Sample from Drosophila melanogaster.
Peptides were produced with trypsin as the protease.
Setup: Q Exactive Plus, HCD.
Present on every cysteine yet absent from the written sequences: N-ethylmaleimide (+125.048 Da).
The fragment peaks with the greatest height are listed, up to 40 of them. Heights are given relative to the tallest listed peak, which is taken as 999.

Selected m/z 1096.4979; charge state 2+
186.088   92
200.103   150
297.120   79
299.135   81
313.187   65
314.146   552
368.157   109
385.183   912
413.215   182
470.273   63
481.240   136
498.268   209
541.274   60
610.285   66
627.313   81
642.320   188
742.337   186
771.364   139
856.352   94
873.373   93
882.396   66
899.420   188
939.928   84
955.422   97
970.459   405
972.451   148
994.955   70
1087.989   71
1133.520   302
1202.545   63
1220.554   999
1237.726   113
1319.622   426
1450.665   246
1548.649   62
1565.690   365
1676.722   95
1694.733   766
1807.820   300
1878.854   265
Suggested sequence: NAQAIEDMVSYAQETQHEK
Certainty: 99%
Theoretical neutral mass: 2190.9852 Da; Bonds covered: 15 of 18; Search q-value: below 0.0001; Protein match: 26S proteasome non-ATPase regulatory subunit 1 (Rpn2, Q9V3P6); Taxon: Drosophila melanogaster; Order not fixed by the main ion series: N1-A2, H17-K19
Matched peaks:
ion	m/z
b2	186.088
int(AQ)	200.103
b3-NH3	297.120
int(QAI)	313.187
b3	314.146
b4-NH3	368.157
b4	385.183
y3	413.215
a5	470.273
b5-NH3	481.240
b5	498.268
y4	541.274
b6-NH3	610.285
b6	627.313
y5	642.320
b7	742.337
y6	771.364
b8-NH3	856.352
b8	873.373
y7-NH3	882.396
y7	899.420
y16^2	939.928
b9-NH3	955.422
y8	970.459
b9	972.451
y17-H2O^2	994.955
parent-NH3^2	1087.989
y9	1133.520
y10-H2O	1202.545
y10	1220.554
y11	1319.622
y12	1450.665
y13	1565.690
y14-H2O	1676.722
y14	1694.733
y15	1807.820
y16	1878.854